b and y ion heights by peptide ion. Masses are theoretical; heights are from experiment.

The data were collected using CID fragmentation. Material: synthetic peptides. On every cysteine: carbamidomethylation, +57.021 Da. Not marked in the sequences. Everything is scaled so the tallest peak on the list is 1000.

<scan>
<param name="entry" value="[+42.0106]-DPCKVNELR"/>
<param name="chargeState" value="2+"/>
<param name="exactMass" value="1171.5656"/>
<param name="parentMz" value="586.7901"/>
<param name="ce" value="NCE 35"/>
<moz>288.20 459.74 499.73 508.27 531.29 630.36 758.45 885.38</moz>
<h>50 20 20 1000 30 40 40 10</h>
<label>"y2" "y7++" "b8++" "y8++" "y4" "y5" "y6" "b7"</label>
</scan>

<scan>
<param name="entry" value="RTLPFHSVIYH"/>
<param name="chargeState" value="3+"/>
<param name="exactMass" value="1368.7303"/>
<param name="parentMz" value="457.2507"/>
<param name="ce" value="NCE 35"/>
<moz>156.08 234.65 319.14 371.24 376.71 378.20 420.23 432.22 451.73 469.76 500.26 526.31 531.29 607.84 615.36 618.32 755.38</moz>
<h>140 10 60 80 250 110 150 40 1000 130 20 190 70 90 350 260 30</h>
<label>"y1" "b4++" "y2" "b3" "b6++" "y6++" "b7++" "y3" "y7++" "b8++" "y8++" "b9++" "y4" "b10++" "b5" "y5" "y6"</label>
</scan>

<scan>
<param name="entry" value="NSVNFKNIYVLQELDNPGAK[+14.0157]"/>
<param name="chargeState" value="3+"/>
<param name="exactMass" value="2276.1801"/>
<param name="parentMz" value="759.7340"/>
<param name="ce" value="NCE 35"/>
<moz>232.17 289.19 301.15 345.68 364.70 386.24 402.70 415.19 429.22 459.25 493.25 500.28 540.78 549.79 562.26 590.31 599.33 615.31 646.85 680.86 690.36 710.88 728.39 737.40 775.40 804.40 831.95 857.44 858.47 889.46 917.48 932.00 946.48 985.49 989.03 995.01 1023.52 1038.56 1059.04 1080.55 1082.08 1098.58 1179.62 1197.65 1292.70 1360.71 1420.76</moz>
<h>20 30 70 40 20 470 10 30 40 50 190 340 180 210 90 300 150 1000 440 120 160 500 930 480 640 30 630 480 230 360 140 50 840 390 70 160 210 80 390 140 20 80 270 30 190 20 20</h>
<label>"y2" "y3" "b3" "b6++" "y7++" "y4" "b7++" "b4" "y8++" "b8++" "y9++" "y5" "b9++" "y10++" "b5" "b10++" "y11++" "y6" "b11++" "y12++" "b6" "b12++" "y7" "y13++" "b13++" "b7" "b14++" "y8" "y15++" "b15++" "b8" "y16++" "b16++" "y9" "y17++" "b17++" "b18++" "y18++" "b19++" "b9" "y19++" "y10" "b10" "y11" "b11" "y12" "b12"</label>
</scan>

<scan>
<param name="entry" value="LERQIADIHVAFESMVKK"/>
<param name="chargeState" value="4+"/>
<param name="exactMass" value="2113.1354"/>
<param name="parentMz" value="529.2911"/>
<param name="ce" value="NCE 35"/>
<moz>187.64 243.13 253.16 264.15 275.21 296.68 320.69 346.86 356.21 359.53 374.28 392.55 399.24 413.72 416.23 430.24 434.73 465.26 468.58 470.25 492.26 505.32 508.27 519.79 538.80 580.96 588.32 592.35 623.85 624.68 640.38 644.86 656.68 667.69 697.38 702.37 711.41 721.39 737.89 761.90 794.43 805.42 826.44 868.46 870.94 920.47 939.50 1038.57</moz>
<h>10 20 20 10 30 250 30 20 60 10 120 140 50 80 80 1000 40 20 60 100 50 110 60 360 130 20 230 230 290 240 50 120 20 210 300 380 30 40 310 400 20 160 460 30 20 50 100 20</h>
<label>"y3++" "b2" "y4++" "b4++" "y2" "y5++" "b5++" "y9+++" "b6++" "b9+++" "y3" "y10+++" "b3" "b7++" "b11+++" "y11+++" "y7++" "b12+++" "y12+++" "y8++" "y13+++" "y4" "b13+++" "y9++" "b9++" "b15+++" "y10++" "y5" "b11++" "y16+++" "b5" "y11++" "b17+++" "y17+++" "b12++" "y12++" "b6" "y6" "y13++" "b13++" "y14++" "b14++" "b7" "y7" "b15++" "b16++" "y8" "y9"</label>
</scan>

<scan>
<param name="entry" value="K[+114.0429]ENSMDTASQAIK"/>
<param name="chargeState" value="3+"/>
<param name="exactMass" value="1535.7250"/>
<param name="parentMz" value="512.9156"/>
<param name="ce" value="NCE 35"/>
<moz>147.11 186.60 230.15 243.62 260.20 273.67 287.14 309.18 331.23 352.66 359.71 372.19 410.17 417.22 459.29 460.69 482.74 486.23 496.21 526.26 539.73 546.32 573.26 583.28 603.76 617.36 639.27 647.80 695.82 704.30 718.41 819.33 833.44 920.38</moz>
<h>70 20 10 40 120 20 40 50 110 140 310 90 320 280 160 430 50 260 820 20 60 1000 360 50 200 370 300 60 780 340 180 150 290 30</h>
<label>"y1" "b2++" "y4++" "b3++" "y2" "y5++" "b4++" "y6++" "y3" "b5++" "y7++" "b2" "b6++" "y8++" "y4" "b7++" "y9++" "b3" "b8++" "y10++" "b9++" "y5" "b4" "y11++" "b10++" "y6" "b11++" "y12++" "b12++" "b5" "y7" "b6" "y8" "b7"</label>
</scan>

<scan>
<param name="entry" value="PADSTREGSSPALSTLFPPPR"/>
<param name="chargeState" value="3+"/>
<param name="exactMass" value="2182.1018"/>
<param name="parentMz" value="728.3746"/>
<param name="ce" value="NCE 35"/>
<moz>233.64 272.17 284.12 369.22 466.28 494.72 543.25 578.77 598.35 613.35 628.30 635.31 641.86 678.82 685.38 713.89 757.35 778.41 785.89 814.37 827.48 856.46 859.42 901.40 906.98 907.95 914.51 950.50 956.48 988.43 1008.01 1027.59 1043.53 1156.52 1269.61</moz>
<h>10 30 30 70 1000 20 20 120 40 790 40 260 20 140 30 20 30 170 690 30 100 10 980 40 20 110 140 30 30 90 50 50 20 30 30</h>
<label>"y4++" "y2" "b3" "y3" "y4" "b10++" "b11++" "b12++" "y11++" "y5" "b6" "b13++" "y12++" "b14++" "y13++" "y14++" "b7" "y15++" "b16++" "b8" "y7" "y16++" "b17++" "b9" "y17++" "b18++" "y8" "y18++" "b19++" "b10" "y19++" "y9" "y20++" "b12" "b13"</label>
</scan>

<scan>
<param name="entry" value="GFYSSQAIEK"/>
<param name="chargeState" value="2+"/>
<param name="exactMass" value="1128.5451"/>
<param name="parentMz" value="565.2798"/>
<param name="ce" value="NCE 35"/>
<moz>205.10 276.16 368.16 389.24 455.19 460.28 463.23 536.77 542.22 588.34 670.28 675.37 741.32 762.40 854.40 925.46 983.45</moz>
<h>140 150 250 130 200 170 1000 20 50 190 90 480 100 970 250 810 200</h>
<label>"b2" "y2" "b3" "y3" "b4" "y4" "y8++" "y9++" "b5" "y5" "b6" "y6" "b7" "y7" "b8" "y8" "b9"</label>
</scan>

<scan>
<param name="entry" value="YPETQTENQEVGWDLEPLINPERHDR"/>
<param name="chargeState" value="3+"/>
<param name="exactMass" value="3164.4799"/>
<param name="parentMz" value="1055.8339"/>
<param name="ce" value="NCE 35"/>
<moz>390.17 405.20 427.20 462.23 491.21 518.77 575.31 583.31 619.27 623.84 688.36 712.35 720.32 744.90 802.41 809.40 849.36 923.96 963.41 973.50 1036.53 1038.02 1091.46 1102.05 1159.07 1220.51 1223.59 1246.67 1274.11 1319.57 1338.14 1370.15 1376.60 1388.67 1438.68 1453.19 1488.79 1496.19 1501.72 1562.68 1677.70 1919.83</moz>
<h>70 80 20 150 30 40 10 50 60 380 110 20 30 760 190 20 40 740 100 440 50 140 40 160 620 60 420 40 1000 70 340 30 30 800 30 450 120 430 90 10 100 80</h>
<label>"b3" "y6++" "y3" "y7++" "b4" "y8++" "y9++" "y4" "b5" "y10++" "y11++" "y5" "b6" "y12++" "y13++" "y6" "b7" "y15++" "b8" "y16++" "y8" "y17++" "b9" "y18++" "y19++" "b10" "y20++" "y10" "y21++" "b11" "y22++" "b23++" "b12" "y23++" "b24++" "y24++" "y12" "b25++" "y25++" "b13" "b14" "b16"</label>
</scan>

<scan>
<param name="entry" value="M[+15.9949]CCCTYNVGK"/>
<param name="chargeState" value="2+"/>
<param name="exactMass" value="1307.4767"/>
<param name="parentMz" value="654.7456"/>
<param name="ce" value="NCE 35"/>
<moz>204.13 303.20 308.07 341.18 417.25 421.20 468.10 501.21 580.31 628.13 681.36 729.18 841.39 892.25 1001.42 1006.29 1105.36 1161.45 1162.38</moz>
<h>407 222 259 74 593 74 259 148 407 370 370 111 629 185 1000 259 593 185 259</h>
<label>"y2" "y3" "b2" "y6++" "y4" "y7++" "b3" "y8++" "y5" "b4" "y6" "b5" "y7" "b6" "y8" "b7" "b8" "y9" "b9"</label>
</scan>

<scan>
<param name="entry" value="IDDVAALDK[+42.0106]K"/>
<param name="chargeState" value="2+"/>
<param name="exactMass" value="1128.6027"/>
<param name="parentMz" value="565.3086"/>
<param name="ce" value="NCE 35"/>
<moz>229.12 317.22 344.15 432.25 443.21 451.25 514.25 545.33 585.29 616.37 687.40 698.37 786.47 813.40 901.50 983.50 1016.53</moz>
<h>90 170 260 410 240 20 230 420 210 670 1000 220 130 110 360 80 90</h>
<label>"b2" "y2" "b3" "y3" "b4" "y8++" "b5" "y4" "b6" "y5" "y6" "b7" "y7" "b8" "y8" "b9" "y9"</label>
</scan>

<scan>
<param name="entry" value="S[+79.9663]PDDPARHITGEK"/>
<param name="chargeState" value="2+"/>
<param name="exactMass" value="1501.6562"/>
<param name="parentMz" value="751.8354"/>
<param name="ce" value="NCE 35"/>
<moz>333.18 434.22 495.11 504.78 547.31 562.30 619.81 668.34 678.78 819.30 1008.56 1069.45 1123.59</moz>
<h>20 40 100 400 10 590 430 1000 50 10 240 20 20</h>
<label>"y3" "y4" "b4" "y9++" "y5" "y10++" "y11++" "y12++" "b12++" "b7" "y9" "b9" "y10"</label>
</scan>

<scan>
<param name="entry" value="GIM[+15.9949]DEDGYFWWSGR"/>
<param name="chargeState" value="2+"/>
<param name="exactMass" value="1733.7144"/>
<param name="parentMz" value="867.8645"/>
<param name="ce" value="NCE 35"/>
<moz>318.15 319.17 433.18 505.25 562.22 677.24 691.33 709.29 734.27 782.81 838.40 839.35 897.33 1001.46 1044.40 1058.48 1173.51 1230.48 1302.55 1416.56 1417.58 1503.59 1560.61 1564.62</moz>
<h>30 320 40 1000 110 150 850 20 50 680 970 260 390 210 450 430 430 640 100 370 350 120 30 20</h>
<label>"b3" "y3" "b4" "y4" "b5" "b6" "y5" "y11++" "b7" "y12++" "y6" "y13++" "b8" "y7" "b9" "y8" "y9" "b10" "y10" "b11" "y11" "b12" "b13" "y12"</label>
</scan>